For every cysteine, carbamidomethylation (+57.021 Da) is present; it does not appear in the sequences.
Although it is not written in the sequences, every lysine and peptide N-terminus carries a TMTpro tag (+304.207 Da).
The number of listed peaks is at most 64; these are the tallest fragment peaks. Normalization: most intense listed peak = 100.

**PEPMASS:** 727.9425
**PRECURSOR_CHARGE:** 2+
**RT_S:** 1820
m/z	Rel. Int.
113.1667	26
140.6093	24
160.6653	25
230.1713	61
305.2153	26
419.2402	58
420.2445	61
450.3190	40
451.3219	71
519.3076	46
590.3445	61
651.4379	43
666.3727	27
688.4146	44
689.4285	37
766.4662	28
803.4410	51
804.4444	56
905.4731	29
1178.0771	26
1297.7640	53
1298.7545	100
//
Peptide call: DVAVDTVK
Chance of being right: 0.99
Modified residues: only the fixed ones
Monoisotopic mass: 1453.8637 Da
Mass error: +4.6 ppm
Source protein: Synaptojanin-1 (Synj1, Q8CHC4)
Position in protein: 652-659
Taxon: Mus musculus
Neutral mass: 1453.870 Da
Residues whose order the peaks leave open: none
Fragment ions:
- 451.3219: y1
- 651.4379: y3
- 766.4662: y4
- 420.2445: b1
- 519.3076: b2
- 590.3445: b3
- 689.4285: b4
- 804.4444: b5
- 905.4731: b6
- 305.2153: tag ion

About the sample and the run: The origin of the sample is Mus musculus. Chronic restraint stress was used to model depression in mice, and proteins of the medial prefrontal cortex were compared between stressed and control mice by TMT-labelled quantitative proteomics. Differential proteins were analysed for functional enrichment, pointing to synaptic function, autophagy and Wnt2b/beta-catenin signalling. Recorded for this sample: material: medial prefrontal cortex. Digestion of the proteins employed trypsin. Instrument for these spectra: Orbitrap Fusion Lumos.